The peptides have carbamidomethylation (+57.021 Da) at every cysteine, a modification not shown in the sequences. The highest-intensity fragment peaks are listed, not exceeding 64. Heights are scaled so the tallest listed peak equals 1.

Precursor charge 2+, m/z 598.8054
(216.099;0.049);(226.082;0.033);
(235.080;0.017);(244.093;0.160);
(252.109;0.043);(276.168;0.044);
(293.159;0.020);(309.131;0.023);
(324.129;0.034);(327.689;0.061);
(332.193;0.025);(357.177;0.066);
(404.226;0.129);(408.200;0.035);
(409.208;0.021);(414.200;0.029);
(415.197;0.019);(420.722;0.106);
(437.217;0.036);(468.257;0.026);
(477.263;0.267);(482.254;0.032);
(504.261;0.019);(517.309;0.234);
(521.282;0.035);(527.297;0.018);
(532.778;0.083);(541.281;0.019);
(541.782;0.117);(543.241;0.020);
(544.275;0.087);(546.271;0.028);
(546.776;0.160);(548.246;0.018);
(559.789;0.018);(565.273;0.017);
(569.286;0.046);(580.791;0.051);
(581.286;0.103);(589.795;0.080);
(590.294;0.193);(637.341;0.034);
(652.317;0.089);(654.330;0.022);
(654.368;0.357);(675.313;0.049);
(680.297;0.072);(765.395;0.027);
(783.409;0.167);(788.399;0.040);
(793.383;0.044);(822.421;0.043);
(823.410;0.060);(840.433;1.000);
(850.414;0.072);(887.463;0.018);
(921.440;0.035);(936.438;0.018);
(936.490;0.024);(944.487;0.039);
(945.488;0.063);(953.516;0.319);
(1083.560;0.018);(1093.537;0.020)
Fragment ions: 840.433 (y(7)); 654.368 (y(5)); 953.516 (y(8)); 477.263 (y(8)(2+)); 517.309 (y(4)); 590.294 (precursor-NH3(2+)); 783.409 (y(6)); 244.093 (b(2)); 404.226 (y(3)); 541.782 (y(9)(2+)); 420.722 (y(7)(2+)); 532.778 (y(9)-H2O(2+)); 589.795 (precursor-H2O(2+)); 680.297 (b(6)); 357.177 (b(3)); 327.689 (y(5)(2+)); 823.410 (y(7)-NH3); 216.099 (a(2)); 793.383 (b(7)); 276.168 (y(2)); 822.421 (y(7)-H2O); 437.217 (int. IGEH); 921.440 (b(8)); 637.341 (y(5)-NH3); 324.129 (int. GEH); 226.082 (b(2)-H2O); 414.200 (b(4)); 765.395 (y(6)-H2O); 468.257 (y(8)-H2O(2+)); 936.490 (y(8)-NH3); 543.241 (b(5))
Call: NEIGEHLQTR
ID confidence: almost certain, 99%
Lower-ranked matches: none found
Molecular formula: C49H81N17O18
Precursor mass error: +1.4 ppm
Matched intensity: 75%
Probable second peptide in the scan: NHGVIMPDANK, 2+, precursor 598.30. Ions: 252.109 (b(2)); 309.131 (b(3)); 332.193 (y(3)); 408.200 (b(4)); 521.282 (b(5)); 544.275 (y(5)); 675.313 (y(6)); 788.399 (y(7)); 887.463 (y(8)); 944.487 (y(9))

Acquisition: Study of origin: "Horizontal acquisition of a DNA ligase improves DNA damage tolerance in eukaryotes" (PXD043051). Sample species: Adineta vaga. Recorded for this sample: material: whole animal soluble protein extract. enzyme=trypsin. Source instrument: timsTOF Pro.